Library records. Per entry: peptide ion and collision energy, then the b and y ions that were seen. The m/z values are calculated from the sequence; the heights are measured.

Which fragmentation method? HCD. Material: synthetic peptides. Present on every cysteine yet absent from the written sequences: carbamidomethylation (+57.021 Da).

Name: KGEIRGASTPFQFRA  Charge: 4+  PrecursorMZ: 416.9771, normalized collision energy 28
246.156	3	y2
356.709	2	b7^2+
383.206	6	y6^2+
393.224	31	y3
400.225	7	b8^2+
433.730	2	y7^2+
450.749	100	b9^2+
499.275	9	b10^2+
521.283	57	y4
572.809	5	b11^2+
668.352	12	y5
765.404	2	y6
900.490	1	b9

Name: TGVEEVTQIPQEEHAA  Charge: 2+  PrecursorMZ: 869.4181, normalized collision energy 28
159.076	2	b2
258.145	6	b3
298.151	6	y3
387.187	9	b4
427.194	2	y4
516.230	13	b5
556.236	4	y5
615.298	15	b6
716.346	9	b7
781.348	100	y7
789.376	4	b14^2+
844.405	11	b8
894.432	25	y8
957.489	17	b9
1022.490	9	y9
1123.538	34	y10
1222.606	9	y11
1351.649	4	y12

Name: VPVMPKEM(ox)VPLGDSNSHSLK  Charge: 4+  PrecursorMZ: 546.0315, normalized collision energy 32
147.113	55	y1
197.128	91	b2
296.197	9	b3
347.229	20	y3
385.532	20	y11^3+
386.701	20	y7^2+
444.215	14	y8^2+
464.735	30	b8^2+
484.288	11	y4
514.269	27	b9^2+
529.267	20	y10^2+
571.320	25	y5
577.794	100	y11^2+
585.630	25	y16^3+
629.310	30	y17^3+
685.363	23	y6
694.683	14	y19^3+
772.395	27	y7
829.414	23	y15^2+
877.941	41	y16^2+
887.422	16	y8
943.461	11	y17^2+
944.443	82	y9
1027.531	14	b9
1057.527	20	y10
1154.580	30	y11

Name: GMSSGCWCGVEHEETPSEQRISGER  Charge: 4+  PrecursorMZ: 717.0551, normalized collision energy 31
175.119	27	y1
189.069	53	b2
276.101	20	b3
423.233	34	y7^2+
448.215	3	y4
531.270	3	y9^2+
552.264	12	y14^3+
579.797	32	y10^2+
595.278	9	y15^3+
628.301	5	y16^3+
630.321	38	y11^2+
647.308	47	y17^3+
694.842	32	y12^2+
700.652	81	y18^3+
759.363	54	y13^2+
762.678	84	y19^3+
816.022	46	y20^3+
827.893	73	y14^2+
835.029	100	y21^3+
835.679	95	b22^3+
864.040	64	y22^3+
892.414	64	y15^2+
893.050	64	y23^3+
941.948	18	y16^2+
970.459	93	y17^2+
1050.474	66	y18^2+
1143.514	30	y19^2+
1252.040	7	y21^2+
1253.015	4	b22^2+

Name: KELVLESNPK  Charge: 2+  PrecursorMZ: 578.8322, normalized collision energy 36
147.113	11	y1
244.166	100	y2
258.145	24	b2
358.208	22	y3
371.229	21	b3
445.241	47	y4
470.297	12	b4
574.283	32	y5
583.381	6	b5
687.367	67	y6
712.424	4	b6
786.436	42	y7
799.456	3	b7
899.520	51	y8
913.499	6	b8
1010.552	4	b9
1028.562	31	y9

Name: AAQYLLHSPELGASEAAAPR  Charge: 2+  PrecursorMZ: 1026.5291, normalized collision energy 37
136.074	2	immonium Y
143.081	9	b2
175.119	5	y1
271.140	49	b3
272.172	11	y2
343.209	4	y3
414.246	4	y4
434.203	30	b4
485.283	20	y5
547.287	19	b5
614.326	4	y6
660.372	7	b6
696.847	2	y14^2+
701.358	2	y7
772.395	2	y8
797.430	7	b7
829.416	17	y9
884.462	5	b8
942.500	19	y10
1071.543	7	y11
1168.596	100	y12
1255.628	64	y13
1392.687	48	y14
1505.771	18	y15
1618.855	5	y16

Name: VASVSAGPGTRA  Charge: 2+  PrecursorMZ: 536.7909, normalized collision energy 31
171.113	29	b2
258.145	22	b3
279.653	3	y6^2+
357.213	3	b4
358.688	4	y8^2+
408.222	5	y9^2+
444.245	3	b5
451.738	4	y10^2+
487.257	2	y11^2+
501.278	27	y5
515.282	6	b6
558.299	57	y6
629.337	33	y7
716.369	100	y8
815.437	16	y9
902.469	46	y10
973.506	9	y11

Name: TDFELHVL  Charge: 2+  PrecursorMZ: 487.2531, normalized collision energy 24
132.102	4	y1
217.082	76	b2
231.170	4	y2
364.150	8	b3
368.229	13	y3
372.172	4	b6^2+
379.216	18	y6^2+
421.706	5	b7^2+
436.729	3	y7^2+
481.313	21	y4
493.193	5	b4
606.277	2	b5
610.356	25	y5
743.336	6	b6
757.424	100	y6
842.404	4	b7
872.451	18	y7

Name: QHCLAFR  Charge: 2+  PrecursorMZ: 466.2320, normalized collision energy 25
175.119	14	y1
266.125	7	b2
322.187	15	y2
393.224	35	y3
402.203	25	y6^2+
426.155	2	b3
506.309	32	y4
666.339	100	y5
803.398	3	y6

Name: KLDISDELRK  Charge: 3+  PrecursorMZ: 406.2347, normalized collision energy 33
147.113	41	y1
208.653	8	y3^2+
242.186	6	b2
273.174	6	y4^2+
303.214	16	y2
330.687	6	y5^2+
357.213	28	b3
374.203	10	y6^2+
416.298	48	y3
430.745	12	y7^2+
470.297	10	b4
488.259	8	y8^2+
544.801	8	y9^2+
545.341	48	y4
660.367	50	y5
672.356	6	b6
747.400	100	y6
860.484	21	y7
975.511	17	y8